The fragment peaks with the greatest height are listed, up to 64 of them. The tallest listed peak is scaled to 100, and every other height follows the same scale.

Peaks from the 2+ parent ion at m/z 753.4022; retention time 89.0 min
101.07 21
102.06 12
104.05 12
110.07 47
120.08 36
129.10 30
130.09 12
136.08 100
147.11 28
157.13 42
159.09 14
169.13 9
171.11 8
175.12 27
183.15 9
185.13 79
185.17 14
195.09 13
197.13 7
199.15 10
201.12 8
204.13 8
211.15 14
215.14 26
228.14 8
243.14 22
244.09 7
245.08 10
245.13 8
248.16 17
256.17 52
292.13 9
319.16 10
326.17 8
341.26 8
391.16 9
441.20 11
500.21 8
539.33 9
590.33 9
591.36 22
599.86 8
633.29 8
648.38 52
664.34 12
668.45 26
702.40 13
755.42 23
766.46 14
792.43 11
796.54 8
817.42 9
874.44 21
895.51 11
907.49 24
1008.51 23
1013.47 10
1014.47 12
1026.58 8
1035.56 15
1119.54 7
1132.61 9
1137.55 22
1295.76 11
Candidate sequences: {"LAALETDSNPFVTK": "almost certain"}
PTMs: none
Molecular formula: C67H108N16O23
Error: +8.3 ppm
Share of listed intensity explained: 33%
Bond coverage: 8 of 13
Source protein: Ubiquitin carboxyl-terminal hydrolase 2 (CAALFM_CR05980WA, A0A1D8PT66)
Protein positions: 181-194
Protein's organism: Candida albicans
Stretches of unproven order: L1-A2, T6-D7, S8-N9, P10-V12
Annotation:
- b(2), 185.13
- b(3), 256.17
- a(2), 157.13
- immonium F, 120.08
- y(1)-H2O, 129.10
- y(1), 147.11
- y(9), 1008.51
- y(10), 1137.55
- y(5), 591.36
- y(2), 248.16
- y(1)-NH3, 130.09
- immonium E, 102.06
- y(7), 792.43
- y(10)-H2O, 1119.54

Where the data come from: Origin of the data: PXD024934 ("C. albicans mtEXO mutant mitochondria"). The origin of the sample is Candida albicans. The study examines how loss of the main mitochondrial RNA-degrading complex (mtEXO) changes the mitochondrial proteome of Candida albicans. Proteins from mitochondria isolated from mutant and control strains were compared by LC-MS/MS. The sample: material: isolated mitochondria; extract: FASP trypsin digest. Digest: trypsin. Mass spectrometer LTQ Orbitrap Elite, fragmentation HCD.